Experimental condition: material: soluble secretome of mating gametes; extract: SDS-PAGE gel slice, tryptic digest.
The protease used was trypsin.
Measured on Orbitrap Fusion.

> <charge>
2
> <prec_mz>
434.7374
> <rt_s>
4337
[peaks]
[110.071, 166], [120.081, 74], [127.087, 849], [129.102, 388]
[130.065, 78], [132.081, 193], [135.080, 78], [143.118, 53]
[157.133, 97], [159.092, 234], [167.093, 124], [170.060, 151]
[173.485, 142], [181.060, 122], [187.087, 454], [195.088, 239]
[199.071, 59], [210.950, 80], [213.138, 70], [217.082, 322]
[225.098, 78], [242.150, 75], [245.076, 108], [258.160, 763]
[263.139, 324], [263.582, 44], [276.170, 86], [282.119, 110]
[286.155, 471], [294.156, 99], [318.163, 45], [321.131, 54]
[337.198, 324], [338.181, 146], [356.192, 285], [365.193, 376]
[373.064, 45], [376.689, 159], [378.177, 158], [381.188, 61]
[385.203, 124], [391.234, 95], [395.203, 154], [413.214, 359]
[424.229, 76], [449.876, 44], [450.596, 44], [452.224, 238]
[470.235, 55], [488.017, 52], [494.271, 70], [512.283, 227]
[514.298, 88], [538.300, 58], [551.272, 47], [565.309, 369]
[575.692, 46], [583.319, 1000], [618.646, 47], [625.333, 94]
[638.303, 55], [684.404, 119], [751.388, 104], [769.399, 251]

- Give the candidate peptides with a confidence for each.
  VWAVGHSL
Confidence: 99%
Other candidates: none close

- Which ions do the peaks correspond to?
  110.071 -> H immonium, 159.092 -> W immonium, 167.093 -> internal GH-CO, 195.088 -> internal GH, 225.098 -> internal HS, 258.160 -> a2, 282.119 -> internal GHS, 286.155 -> b2, 294.156 -> internal VGH, 338.181 -> y3-H2O, 356.192 -> y3, 365.193 -> internal AVGH, 381.188 -> internal VGHS, 385.203 -> y7 2+, 395.203 -> y4-H2O, 413.214 -> y4, 494.271 -> y5-H2O, 512.283 -> y5, 565.309 -> y6-H2O, 583.319 -> y6, 751.388 -> y7-H2O, 769.399 -> y7

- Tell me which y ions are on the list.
  y3, y4, y5, y6 and y7.